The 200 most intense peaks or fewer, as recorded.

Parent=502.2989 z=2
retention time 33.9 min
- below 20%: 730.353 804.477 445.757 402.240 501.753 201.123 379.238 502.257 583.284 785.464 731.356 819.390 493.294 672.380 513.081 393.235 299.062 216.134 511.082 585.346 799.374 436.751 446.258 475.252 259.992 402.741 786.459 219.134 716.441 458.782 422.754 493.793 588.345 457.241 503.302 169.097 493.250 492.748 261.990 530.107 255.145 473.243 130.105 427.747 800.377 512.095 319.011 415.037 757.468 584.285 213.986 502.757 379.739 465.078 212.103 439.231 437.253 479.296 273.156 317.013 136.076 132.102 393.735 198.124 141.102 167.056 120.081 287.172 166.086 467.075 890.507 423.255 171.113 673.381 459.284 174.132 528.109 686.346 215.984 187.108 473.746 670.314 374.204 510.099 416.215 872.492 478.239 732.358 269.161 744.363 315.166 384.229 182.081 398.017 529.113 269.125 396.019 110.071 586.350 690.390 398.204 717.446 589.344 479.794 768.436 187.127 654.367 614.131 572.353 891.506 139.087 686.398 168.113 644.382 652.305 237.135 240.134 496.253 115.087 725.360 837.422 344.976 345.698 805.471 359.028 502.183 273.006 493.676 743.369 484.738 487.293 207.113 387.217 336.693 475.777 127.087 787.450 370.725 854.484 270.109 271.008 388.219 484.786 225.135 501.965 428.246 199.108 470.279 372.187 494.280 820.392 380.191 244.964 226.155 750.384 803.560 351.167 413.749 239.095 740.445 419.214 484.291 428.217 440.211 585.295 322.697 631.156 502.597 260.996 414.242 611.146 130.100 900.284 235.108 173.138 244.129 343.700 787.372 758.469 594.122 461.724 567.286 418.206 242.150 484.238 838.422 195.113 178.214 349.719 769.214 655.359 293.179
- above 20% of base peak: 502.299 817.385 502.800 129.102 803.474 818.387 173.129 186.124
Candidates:
1. SLSKRNVSL | 99%
Mods: none | Chemical formula: C42H78N14O14 | Error: +1.0 ppm | Matched intensity: 39% | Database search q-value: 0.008 | Protein: DENN domain-containing protein 4C (DENND4C, Q5VZ89) | Taxon: Homo sapiens | Order not fixed by the main ion series: none
Ion assignments:
- 132.102: y1
- 173.129: a2
- 174.132: a2+i
- 201.123: b2
- 219.134: y2
- 343.700: b6²⁺
- 349.719: y6-H2O²⁺
- 384.229: b7-H2O²⁺
- 393.235: b7²⁺
- 393.735: b7²⁺+i
- 402.240: y7²⁺
- 402.741: y7²⁺+i
- 427.747: b8-H2O²⁺
- 428.246: b8-H2O²⁺+i
- 436.751: b8²⁺
- 437.253: b8²⁺+i
- 458.782: y8²⁺
- 459.284: y8²⁺+i
- 493.294: p-H2O²⁺
- 493.793: p-H2O²⁺+i
- 502.299: p²⁺
- 502.800: p²⁺+i
- 503.302: p²⁺+2i
- 572.353: b5
- 588.345: y5
- 589.344: y5+i
- 686.398: b6
- 716.441: y6
- 717.446: y6+i
- 757.468: a7
- 758.469: a7+i
- 768.436: b7-NH3
- 785.464: b7
- 803.474: y7
- 804.477: y7+i
- 854.484: b8-H2O
- 872.492: b8

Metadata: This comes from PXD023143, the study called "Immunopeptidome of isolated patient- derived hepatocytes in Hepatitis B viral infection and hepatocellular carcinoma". Material from Homo sapiens was analysed. Experimental condition: extract: HLA-I bound peptides (immunoprecipitation). Protease: none. MS2 spectra: HCD, acquired on Orbitrap Fusion Lumos.